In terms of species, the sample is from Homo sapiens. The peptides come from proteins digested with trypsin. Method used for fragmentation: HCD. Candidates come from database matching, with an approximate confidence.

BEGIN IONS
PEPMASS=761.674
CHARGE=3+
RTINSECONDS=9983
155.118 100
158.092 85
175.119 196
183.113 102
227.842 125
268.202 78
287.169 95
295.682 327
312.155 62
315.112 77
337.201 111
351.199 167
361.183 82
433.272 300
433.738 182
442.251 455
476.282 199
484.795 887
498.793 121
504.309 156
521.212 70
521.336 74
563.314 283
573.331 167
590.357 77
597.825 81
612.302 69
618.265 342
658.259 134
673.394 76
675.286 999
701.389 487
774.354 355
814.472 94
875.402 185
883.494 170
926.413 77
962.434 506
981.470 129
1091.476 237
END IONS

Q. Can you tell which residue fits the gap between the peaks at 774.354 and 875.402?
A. The gap is 101.048, which matches threonine (T), residue mass 101.048.

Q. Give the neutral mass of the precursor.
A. That works out to 2282.000 Da: (m/z − 1.00728) × 3.

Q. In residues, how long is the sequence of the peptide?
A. The peptide is 17 residues long.

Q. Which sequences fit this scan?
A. {"[TMTpro]-QAS[Phospho]QLS[Phospho]LESTVGPC[Carbamidomethyl]GER": 0.99}

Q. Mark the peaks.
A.
y1: 175.119
y3: 361.183
y4: 521.212
y5: 618.265
y6: 675.286
y7: 774.354
y8: 875.402
y9: 962.434
y10: 1091.476
b1: 433.272
b2: 504.309
y1-NH3: 158.092
y6-NH3: 658.259
b3-H3PO4: 573.331
b4-H3PO4: 701.389
b5-H3PO4: 814.472
b6-H3PO4: 981.470
int GPC[Carbamidomethyl]: 315.112

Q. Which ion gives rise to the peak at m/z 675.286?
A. The peak at m/z 675.286 belongs to y6, i.e. the last 6 residues (GPCGER), charge 1+.

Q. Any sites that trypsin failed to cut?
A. No missed sites.

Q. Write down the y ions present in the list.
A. y1, y3, y4, y5, y6, y7, y8, y9 and y10.

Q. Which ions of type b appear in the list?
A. b1 and b2.